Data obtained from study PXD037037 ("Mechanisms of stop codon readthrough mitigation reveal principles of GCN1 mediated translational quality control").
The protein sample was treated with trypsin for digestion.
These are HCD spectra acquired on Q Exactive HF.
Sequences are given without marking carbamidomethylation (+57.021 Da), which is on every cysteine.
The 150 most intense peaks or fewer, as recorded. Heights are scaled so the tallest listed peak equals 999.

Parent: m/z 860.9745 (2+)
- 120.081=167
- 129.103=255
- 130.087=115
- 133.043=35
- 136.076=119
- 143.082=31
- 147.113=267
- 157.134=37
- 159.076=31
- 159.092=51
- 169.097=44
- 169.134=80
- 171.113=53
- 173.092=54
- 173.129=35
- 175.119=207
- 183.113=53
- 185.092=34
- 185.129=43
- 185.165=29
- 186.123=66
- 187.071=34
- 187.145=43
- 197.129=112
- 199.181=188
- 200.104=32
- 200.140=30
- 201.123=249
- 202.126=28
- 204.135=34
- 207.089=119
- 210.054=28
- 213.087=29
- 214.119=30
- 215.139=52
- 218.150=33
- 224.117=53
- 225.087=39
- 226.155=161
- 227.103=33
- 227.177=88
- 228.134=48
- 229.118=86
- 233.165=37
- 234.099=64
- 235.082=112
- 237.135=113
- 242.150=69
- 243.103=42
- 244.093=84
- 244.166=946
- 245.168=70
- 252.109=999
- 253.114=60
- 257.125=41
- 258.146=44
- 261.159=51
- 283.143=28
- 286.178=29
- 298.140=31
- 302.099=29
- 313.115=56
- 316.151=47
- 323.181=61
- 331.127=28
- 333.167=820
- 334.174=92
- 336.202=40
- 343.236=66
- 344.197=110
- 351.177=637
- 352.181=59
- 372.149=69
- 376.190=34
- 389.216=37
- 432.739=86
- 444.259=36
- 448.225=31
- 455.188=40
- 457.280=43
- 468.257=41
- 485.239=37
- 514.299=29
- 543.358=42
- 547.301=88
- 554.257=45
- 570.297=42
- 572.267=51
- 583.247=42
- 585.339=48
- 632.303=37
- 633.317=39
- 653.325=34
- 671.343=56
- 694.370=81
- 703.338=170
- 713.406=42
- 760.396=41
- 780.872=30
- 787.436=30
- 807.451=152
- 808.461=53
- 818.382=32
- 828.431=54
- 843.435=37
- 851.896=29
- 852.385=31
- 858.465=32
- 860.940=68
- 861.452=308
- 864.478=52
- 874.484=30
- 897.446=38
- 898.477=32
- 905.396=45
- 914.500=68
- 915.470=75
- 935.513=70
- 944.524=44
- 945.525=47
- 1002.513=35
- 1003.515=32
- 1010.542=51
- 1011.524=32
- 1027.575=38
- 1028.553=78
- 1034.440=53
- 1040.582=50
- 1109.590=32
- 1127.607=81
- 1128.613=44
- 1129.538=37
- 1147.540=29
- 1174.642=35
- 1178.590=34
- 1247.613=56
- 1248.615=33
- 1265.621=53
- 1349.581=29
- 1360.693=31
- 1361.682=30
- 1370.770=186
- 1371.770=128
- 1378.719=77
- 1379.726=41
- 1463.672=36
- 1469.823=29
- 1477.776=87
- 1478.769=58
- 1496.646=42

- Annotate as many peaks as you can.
  147.113 -> y1 +K, 244.166 -> y2 +P, 343.236 -> y3 +V, 543.358 -> y5 +SL, 914.500 -> y9, 1027.575 -> y10 +I, 514.299 -> y10++, 1174.642 -> y11 +F, 1370.770 -> y13 +PV, 1469.823 -> y14 +V, 252.109 -> b2 +HN, 351.177 -> b3 +V, 448.225 -> b4 +P, 547.301 -> b5 +V, 694.370 -> b6 +F, 807.451 -> b7 +I, 864.478 -> b8 +G, 432.739 -> b8++, 935.513 -> b9 +A, 468.257 -> b9++, 1178.590 -> b11 +QD, 1265.621 -> b12 +S, 633.317 -> b12++, 1378.719 -> b13 +L, 1477.776 -> b14 +V, 129.103 -> y1-H2O, 130.087 -> y1-NH3, 226.155 -> y2-H2O, 1010.542 -> y10-NH3, 234.099 -> b2-H2O, 235.082 -> b2-NH3, 333.167 -> b3-H2O, 1247.613 -> b12-H2O, 1360.693 -> b13-H2O, 224.117 -> a2, 323.181 -> a3, 169.134 -> internal-VP-CO, 171.113 -> internal-IG, 173.129 -> internal-SL-CO, 183.113 -> internal-SL-H2O, 186.123 -> internal-NV-CO, 197.129 -> internal-VP, 200.104 -> internal-AQ, 201.123 -> internal-SL, 214.119 -> internal-NV, 233.165 -> internal-FI-CO, 242.150 -> internal-IGA, 244.093 -> internal-QD, 257.125 -> internal-GAQ, 261.159 -> internal-FI, 298.140 -> internal-DSL-H2O, 313.115 -> internal-QDS-H2O, 316.151 -> internal-DSL, 331.127 -> internal-QDS, 344.197 -> internal-PVF, 372.149 -> internal-GAQD, 389.216 -> internal-FIGA, 457.280 -> internal-PVFI, 585.339 -> internal-PVFIGA, 120.081 -> F immonium, 202.126 -> internal-SL 13C, 245.168 -> y2 13C, 253.114 -> b2 13C, 334.174 -> b3-H2O 13C, 352.181 -> b3 13C, 808.461 -> b7 13C, 1248.615 -> b12-H2O 13C, 1371.770 -> y13 13C, 1379.726 -> b13 13C, 1478.769 -> b14 13C

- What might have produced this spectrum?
  HNVPVFIGAQDSLVPK
Confidence: 99%
Other candidates: -

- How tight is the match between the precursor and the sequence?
  The calculated m/z comes out at 860.9727, for an error of +2.1 ppm.

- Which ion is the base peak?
  The ion at m/z 252.109 is b2, corresponding to the first 2 residues (HN), charge 1+.

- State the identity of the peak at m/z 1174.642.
  mz=1174.642; ion=y11; description=the last 11 residues (FIGAQDSLVPK), charge 1+